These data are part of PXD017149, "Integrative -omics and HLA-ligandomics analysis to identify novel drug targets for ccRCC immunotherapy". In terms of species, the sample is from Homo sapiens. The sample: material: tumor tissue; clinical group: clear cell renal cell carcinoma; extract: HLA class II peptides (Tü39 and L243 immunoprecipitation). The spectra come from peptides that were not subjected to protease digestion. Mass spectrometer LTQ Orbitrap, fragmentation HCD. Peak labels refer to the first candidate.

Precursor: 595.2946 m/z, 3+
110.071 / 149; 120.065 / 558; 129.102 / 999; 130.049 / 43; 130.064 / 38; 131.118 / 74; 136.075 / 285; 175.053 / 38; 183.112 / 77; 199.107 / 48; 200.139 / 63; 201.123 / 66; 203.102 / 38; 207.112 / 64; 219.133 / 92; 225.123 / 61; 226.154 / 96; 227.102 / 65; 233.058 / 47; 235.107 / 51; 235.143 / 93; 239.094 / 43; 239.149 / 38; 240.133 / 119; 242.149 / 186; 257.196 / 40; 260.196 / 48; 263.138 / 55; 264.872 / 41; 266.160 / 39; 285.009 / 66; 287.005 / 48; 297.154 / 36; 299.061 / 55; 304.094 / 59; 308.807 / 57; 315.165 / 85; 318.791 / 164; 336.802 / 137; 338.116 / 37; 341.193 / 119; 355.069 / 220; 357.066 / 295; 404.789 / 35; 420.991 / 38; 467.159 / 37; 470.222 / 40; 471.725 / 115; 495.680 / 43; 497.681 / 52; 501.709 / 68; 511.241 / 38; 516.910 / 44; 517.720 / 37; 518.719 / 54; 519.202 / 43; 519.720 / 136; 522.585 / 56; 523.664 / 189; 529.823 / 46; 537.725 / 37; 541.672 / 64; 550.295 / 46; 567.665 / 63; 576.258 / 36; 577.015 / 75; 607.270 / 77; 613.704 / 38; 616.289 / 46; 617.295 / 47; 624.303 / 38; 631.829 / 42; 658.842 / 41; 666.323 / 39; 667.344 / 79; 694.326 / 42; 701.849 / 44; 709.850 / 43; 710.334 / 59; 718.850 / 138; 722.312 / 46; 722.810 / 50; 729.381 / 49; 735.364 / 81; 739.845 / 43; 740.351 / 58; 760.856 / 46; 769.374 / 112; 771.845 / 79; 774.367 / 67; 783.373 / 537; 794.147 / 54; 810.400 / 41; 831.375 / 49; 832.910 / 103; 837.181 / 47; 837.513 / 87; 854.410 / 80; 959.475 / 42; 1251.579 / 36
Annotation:
110.07 immonium H
120.07 y1+
136.08 immonium Y
183.11 b2-NH3+
200.14 b2+
201.12 y2-H2O+
219.13 y2+
297.15 b3-H2O+
304.09 internal ACE
315.17 b3+
338.12 internal YAC
467.16 internal YACE
550.30 b9++
607.27 b5+
631.83 b10++
667.34 b11++
709.85 b12-H2O++
710.33 b12-NH3++
718.85 b12++
735.36 b6+
774.37 b13-H2O++
783.37 b13++
832.91 b14++
854.41 b7-H2O+
First choice: KADYEKHKVYACEVT (0.99)
PTMs: none | Explained intensity: 33% | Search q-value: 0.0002 | Residues the ladder does not order: K1-A2, Y4-E5, H7-V9